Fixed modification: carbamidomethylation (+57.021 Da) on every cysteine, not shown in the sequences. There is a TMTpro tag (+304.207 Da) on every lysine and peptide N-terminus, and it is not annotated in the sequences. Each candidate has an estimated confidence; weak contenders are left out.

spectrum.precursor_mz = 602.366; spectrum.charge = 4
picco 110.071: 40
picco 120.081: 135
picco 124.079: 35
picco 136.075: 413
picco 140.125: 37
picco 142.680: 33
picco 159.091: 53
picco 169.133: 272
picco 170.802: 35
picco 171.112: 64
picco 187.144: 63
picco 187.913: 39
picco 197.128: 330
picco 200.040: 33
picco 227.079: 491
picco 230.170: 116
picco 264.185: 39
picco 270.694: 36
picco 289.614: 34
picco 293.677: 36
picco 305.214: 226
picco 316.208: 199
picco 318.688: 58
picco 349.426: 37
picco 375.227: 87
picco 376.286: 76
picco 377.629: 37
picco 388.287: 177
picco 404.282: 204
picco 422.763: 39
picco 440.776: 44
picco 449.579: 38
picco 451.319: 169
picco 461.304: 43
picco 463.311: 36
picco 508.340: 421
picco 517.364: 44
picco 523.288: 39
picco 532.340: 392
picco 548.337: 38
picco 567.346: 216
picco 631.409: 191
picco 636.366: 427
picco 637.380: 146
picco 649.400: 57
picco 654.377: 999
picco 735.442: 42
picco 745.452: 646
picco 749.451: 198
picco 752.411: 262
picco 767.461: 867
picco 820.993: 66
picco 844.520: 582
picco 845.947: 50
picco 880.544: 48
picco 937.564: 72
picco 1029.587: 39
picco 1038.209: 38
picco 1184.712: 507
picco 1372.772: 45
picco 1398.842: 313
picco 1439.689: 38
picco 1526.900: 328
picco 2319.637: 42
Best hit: VYSILGATLKDEGK (99%)
PTMs: only the fixed ones | Chemical formula: C91[13C]21H187N19[15N]6O31 | Theoretical neutral mass: 2405.4351 Da | Backbone bonds with an ion: 13 of 13 | Precursor neutral mass: 2405.435 Da
Fragment annotation: {"immonium Y": 136.075, "internal LG": 171.112, "intact tag": 305.214, "a1": 376.286, "b1": 404.282, "y1": 451.319, "y2": 508.340, "internal KD": 548.337, "b2": 567.346, "b3-H2O": 636.366, "y3": 637.380, "y6^2+": 649.400, "b3": 654.377, "y8^2+": 735.442, "b4-H2O": 749.451, "y4": 752.411, "b4": 767.461, "b5": 880.544, "b6": 937.564, "y5": 1184.712, "y7": 1398.842, "y9": 1526.900}

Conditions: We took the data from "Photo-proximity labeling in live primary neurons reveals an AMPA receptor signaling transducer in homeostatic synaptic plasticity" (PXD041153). The biological source of the sample is Rattus norvegicus. The sample: material: primary neurons. The peptides result from digestion with trypsin. The instrument in this experiment was Orbitrap Exploris 480. Peaks come from MaxQuant's processed lists, in which most multiply charged fragments are given as 1+.